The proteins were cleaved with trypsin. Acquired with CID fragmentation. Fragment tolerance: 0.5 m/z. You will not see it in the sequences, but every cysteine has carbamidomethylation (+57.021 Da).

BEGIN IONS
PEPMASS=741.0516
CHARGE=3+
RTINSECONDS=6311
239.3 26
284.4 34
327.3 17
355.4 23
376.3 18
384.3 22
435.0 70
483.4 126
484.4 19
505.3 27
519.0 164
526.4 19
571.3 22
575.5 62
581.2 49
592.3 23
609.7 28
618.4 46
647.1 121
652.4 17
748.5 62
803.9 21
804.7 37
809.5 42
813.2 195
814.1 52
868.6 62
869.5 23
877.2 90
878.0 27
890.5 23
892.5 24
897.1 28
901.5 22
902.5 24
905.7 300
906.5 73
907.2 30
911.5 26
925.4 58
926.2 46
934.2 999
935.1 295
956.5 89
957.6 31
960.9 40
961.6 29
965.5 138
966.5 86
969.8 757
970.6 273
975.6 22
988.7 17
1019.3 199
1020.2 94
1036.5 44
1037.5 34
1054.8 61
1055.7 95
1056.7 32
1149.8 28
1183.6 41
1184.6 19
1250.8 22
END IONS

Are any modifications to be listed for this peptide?
The answer is no.

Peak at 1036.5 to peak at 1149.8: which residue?
The gap is 113.3, which matches leucine or isoleucine (L/I), residue mass 113.1.

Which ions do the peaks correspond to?
- y4, 505.3
- y5, 618.4
- y8, 965.5
- y8++, 483.4
- y9, 1036.5
- y9++, 519.0
- y10, 1149.8
- y10++, 575.5
- y11, 1250.8
- y13++, 748.5
- y14++, 813.2
- y15++, 877.2
- y16++, 905.7
- y17++, 934.2
- y18++, 969.8
- y18+++, 647.1
- y19++, 1019.3
- y20++, 1054.8
- b3, 284.4
- b4, 355.4
- y8 13C, 966.5
- y9 13C, 1037.5

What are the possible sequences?
IAVAGGQENMTLAPHLLENSR (confidence 0.99)

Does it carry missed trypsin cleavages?
No, none.

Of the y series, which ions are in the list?
y4, y5, y8, y9, y10, y11, y13, y14, y15, y16, y17, y18, y19 and y20.

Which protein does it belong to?
Acetyl-CoA acetyltransferase (AZI87_11540, A0A162G7H5, Bdellovibrio bacteriovorus), residues 109 to 129 (shared; other genes: 2).